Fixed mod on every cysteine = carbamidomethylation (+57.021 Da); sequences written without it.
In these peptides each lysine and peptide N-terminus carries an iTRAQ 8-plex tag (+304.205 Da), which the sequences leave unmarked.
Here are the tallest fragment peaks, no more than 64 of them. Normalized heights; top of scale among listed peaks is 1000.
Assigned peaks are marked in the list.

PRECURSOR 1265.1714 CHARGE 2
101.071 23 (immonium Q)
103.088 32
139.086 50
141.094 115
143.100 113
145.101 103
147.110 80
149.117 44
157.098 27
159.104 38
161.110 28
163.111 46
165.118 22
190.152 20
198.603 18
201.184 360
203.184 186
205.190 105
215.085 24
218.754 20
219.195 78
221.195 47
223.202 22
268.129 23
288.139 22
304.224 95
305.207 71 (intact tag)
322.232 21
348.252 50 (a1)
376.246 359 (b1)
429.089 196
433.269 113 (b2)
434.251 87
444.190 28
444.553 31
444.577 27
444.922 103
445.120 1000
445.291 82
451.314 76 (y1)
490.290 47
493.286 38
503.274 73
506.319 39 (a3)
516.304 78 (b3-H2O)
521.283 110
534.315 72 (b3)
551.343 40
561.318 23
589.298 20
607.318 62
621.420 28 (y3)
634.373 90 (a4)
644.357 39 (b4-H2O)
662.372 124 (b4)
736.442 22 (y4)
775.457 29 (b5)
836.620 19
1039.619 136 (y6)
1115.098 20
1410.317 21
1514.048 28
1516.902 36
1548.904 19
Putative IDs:
#1 AGTQIENIDEDFRDGLK: confident, 99%
Molecular formula: C95[13C]14H177N29[15N]2O37; Calculated mass: 2528.3332 Da; Precursor error: -2.0 ppm; Share of listed intensity explained: 26%; Backbone bonds with an ion: 9 of 16; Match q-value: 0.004; Stretches of unproven order: E6-D11, F12-R13, G15-L16

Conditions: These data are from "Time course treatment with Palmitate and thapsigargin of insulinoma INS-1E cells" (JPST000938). The sample originates from Rattus rattus. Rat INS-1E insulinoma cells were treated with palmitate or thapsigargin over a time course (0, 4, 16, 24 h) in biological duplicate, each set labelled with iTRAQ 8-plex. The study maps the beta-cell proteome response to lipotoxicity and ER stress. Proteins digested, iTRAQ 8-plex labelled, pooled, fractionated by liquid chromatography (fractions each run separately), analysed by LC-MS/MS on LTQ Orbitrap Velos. Recorded for this sample: material: INS-1E insulinoma cells; strain: INS-1E. The sample was digested using trypsin. Acquisition details: instrument LTQ Orbitrap Velos, fragmentation HCD.